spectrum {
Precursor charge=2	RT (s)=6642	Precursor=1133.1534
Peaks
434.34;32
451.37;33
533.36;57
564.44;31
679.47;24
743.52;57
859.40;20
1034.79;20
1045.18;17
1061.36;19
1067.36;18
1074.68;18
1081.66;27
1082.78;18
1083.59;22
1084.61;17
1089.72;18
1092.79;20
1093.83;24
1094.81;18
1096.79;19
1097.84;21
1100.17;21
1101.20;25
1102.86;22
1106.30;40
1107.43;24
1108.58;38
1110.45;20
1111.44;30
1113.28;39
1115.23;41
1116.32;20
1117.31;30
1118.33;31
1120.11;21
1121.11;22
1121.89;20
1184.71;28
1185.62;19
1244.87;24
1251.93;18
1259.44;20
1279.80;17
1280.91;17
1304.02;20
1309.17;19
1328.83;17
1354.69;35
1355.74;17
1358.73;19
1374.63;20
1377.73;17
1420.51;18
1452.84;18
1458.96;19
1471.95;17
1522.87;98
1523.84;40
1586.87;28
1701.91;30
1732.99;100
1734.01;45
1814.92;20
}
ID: (+304.21)-EVPLPAGIYNLDDLK(+304.21) [99%]
Chemical formula: C92[13C]14H171N19[15N]4O30 | Theoretical neutral mass: 2264.2913 Da | Explained intensity: 47% | Backbone bonds with an ion: 11 of 14 | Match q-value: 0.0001 | Protein match: General transcription and DNA repair factor IIH helicase subunit XPD (ERCC2, P18074) | Species: Homo sapiens
Peak assignments:
- b1, 434.34
- y1, 451.37
- b2, 533.36
- y2, 564.44
- y3, 679.47
- b4, 743.52
- b8, 1081.66
- b8 isotope, 1082.78
- y7, 1184.71
- y7 isotope, 1185.62
- b9, 1244.87
- y8-H2O, 1279.80
- y9, 1354.69
- y9 isotope, 1355.74
- b10, 1358.73
- b11, 1471.95
- y11, 1522.87
- y11 isotope, 1523.84
- b12, 1586.87
- b13, 1701.91
- y13, 1732.99
- y13 isotope, 1734.01
- b14, 1814.92

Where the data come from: Biological source: Homo sapiens. Proteolysis was carried out with trypsin. The instrument was Orbitrap Fusion Lumos, and the fragmentation method was CID. Fragment tolerance: 0.5 m/z.